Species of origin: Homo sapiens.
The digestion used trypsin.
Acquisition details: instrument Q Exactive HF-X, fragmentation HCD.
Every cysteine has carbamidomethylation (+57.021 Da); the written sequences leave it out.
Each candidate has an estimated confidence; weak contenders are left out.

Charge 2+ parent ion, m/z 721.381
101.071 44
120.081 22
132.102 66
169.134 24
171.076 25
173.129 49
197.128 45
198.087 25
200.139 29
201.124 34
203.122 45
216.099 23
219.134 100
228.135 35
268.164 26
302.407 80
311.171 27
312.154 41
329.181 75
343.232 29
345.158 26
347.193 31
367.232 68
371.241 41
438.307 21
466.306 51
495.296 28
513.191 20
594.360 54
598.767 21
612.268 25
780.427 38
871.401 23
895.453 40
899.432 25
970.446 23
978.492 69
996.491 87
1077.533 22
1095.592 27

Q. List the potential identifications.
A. VPVAVQGEDTVQSL
Match confidence: 99%

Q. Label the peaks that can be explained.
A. y1 = 132.10 | y2 = 219.13 | y3 = 347.19 | b2 = 197.13 | b4 = 367.23 | b5 = 466.31 | b6 = 594.36 | b8 = 780.43 | b9 = 895.45 | b10 = 996.49 | y2-H2O = 201.12 | y3-H2O = 329.18 | b10-H2O = 978.49 | a2 = 169.13 | a5 = 438.31 | internal QS-H2O = 198.09 | internal VQ-CO = 200.14 | internal QS = 216.10 | internal VQ = 228.14 | internal PVA = 268.16 | internal PVAVQ = 495.30 | Imm-Q = 101.07

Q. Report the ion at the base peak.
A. The peak at m/z 219.134 comes from y2, that is, the last 2 residues (SL), charge 1+.

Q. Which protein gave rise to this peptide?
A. Complement C3 (C3, P01024), residues 387 to 400.

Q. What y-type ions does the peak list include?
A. y1, y2 and y3.